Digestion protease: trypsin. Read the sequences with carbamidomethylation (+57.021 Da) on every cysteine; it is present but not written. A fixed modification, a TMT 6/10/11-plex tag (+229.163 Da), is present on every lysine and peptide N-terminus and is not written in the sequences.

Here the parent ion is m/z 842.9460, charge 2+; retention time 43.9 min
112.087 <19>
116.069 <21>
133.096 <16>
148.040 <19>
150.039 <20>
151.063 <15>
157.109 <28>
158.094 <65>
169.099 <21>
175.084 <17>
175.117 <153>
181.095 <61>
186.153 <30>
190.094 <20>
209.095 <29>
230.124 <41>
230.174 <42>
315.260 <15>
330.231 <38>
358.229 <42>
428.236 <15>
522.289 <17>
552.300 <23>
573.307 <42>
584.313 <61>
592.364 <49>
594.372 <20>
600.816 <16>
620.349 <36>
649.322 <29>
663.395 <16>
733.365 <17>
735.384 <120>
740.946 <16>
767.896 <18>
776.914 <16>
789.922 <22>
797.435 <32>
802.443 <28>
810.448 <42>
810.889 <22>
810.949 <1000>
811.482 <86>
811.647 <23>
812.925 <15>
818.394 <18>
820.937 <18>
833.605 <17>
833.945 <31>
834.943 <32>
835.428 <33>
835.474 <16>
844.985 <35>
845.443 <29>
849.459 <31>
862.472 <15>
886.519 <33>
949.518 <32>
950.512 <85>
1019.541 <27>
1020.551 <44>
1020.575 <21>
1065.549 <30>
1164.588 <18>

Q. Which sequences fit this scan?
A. QYVDTLAPM(ox)VFR (99%)

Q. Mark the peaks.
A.
  112.087 R-NH3 immonium
  157.109 y1-H2O
  158.094 y1-NH3
  175.117 y1
  330.231 a1
  358.229 b1
  592.364 a3
  620.349 b3
  735.384 b4
  810.949 prec-CH4SO++
  833.945 prec-H2O++
  849.459 y7
  949.518 b6
  950.512 y8
  1020.551 b7
  1065.549 y9
  1164.588 y10

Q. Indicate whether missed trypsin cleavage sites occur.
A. No missed cleavages.